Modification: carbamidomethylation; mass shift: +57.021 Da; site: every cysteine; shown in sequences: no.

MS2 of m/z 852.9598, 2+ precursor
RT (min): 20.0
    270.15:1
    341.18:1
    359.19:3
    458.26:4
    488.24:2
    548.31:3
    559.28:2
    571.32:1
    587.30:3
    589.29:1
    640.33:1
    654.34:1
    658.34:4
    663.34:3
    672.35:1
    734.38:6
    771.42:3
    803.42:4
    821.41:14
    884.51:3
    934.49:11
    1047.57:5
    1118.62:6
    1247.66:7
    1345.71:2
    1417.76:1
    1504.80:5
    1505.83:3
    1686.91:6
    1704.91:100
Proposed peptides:
- VTSAVEALLSADSASRK (confidence 99%)
Theoretical neutral mass: 1703.9054 Da; Precursor error: -0.2 ppm; Share of listed intensity explained: 91%; Bond coverage: 12 of 16; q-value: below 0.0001; Measured neutral mass: 1703.905 Da
Fragment matches: b3-H2O 270.15, b4-H2O 341.18, b4 359.19, b5 458.26, y5 548.31, b6 587.30, b7-H2O 640.33, b7 658.34, y6 663.34, y7 734.38, b8 771.42, y16(2+) 803.42, y8 821.41, b9 884.51, y9 934.49, y10 1047.57, y11 1118.62, y12 1247.66, y14 1417.76, y15 1504.80, parent 1704.91

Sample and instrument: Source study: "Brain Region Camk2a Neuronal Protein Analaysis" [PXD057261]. The sample material stems from Mus musculus. Brain tissue sonicated in urea/SDS lysis buffer, lipid and nucleic acid removal, pre-clearing, enrichment of azide-labelled proteins on DBCO agarose beads, digestion, desalting; nanoElute C18 25 cm, 32 min gradient, timsTOF Pro DDA-PASEF. Sample conditions: extract: BONCAT-labelled protein enrichment (DBCO beads). Peptides were generated by digestion with trypsin. Spectra from timsTOF Pro.